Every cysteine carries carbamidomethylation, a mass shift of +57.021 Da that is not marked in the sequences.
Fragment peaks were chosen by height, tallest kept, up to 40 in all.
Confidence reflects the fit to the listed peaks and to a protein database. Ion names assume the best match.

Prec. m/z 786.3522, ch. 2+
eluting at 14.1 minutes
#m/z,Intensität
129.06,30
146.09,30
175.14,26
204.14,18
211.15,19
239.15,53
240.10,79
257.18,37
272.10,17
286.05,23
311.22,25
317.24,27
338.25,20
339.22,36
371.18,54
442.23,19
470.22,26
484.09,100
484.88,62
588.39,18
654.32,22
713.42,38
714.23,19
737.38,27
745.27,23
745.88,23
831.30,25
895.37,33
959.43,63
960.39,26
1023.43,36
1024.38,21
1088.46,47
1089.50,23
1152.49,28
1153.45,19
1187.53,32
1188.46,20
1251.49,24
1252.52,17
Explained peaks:
175.14,y1
654.32,y5
959.43,y8
257.18,b2
239.15,b2-18
240.10,b2-17
338.25,b3-18
339.22,b3-17
960.39,y8 M+1
Candidates: {"QQVEGASAM[+15.9949]GQM[+15.9949]FR": "90%"}
Modified residues: oxidation on M9 and oxidation on M12; Elemental formula: C63H102N20O23S2; Calculated monoisotopic mass: 1570.6868 Da; Error: +1.9 ppm; Cleavages seen: 4 of 13; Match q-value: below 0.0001; Source protein: Protein YdgA (ydgA, P77804); Residues: 437-450; Taxon: Escherichia coli; Order not fixed by the main ion series: V3-A6, S7-M9, G10-F13

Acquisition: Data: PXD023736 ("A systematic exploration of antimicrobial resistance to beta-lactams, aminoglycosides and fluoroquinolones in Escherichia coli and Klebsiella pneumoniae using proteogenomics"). Derived from Escherichia coli. Sample conditions: material: cell pellet; medium: Mueller-Hinton II broth; time: overnight culture. The protein sample was treated with trypsin for digestion. Instrument: Orbitrap Fusion Lumos; fragmentation: HCD. Fragments were measured at unit resolution, so match them within 0.5 m/z.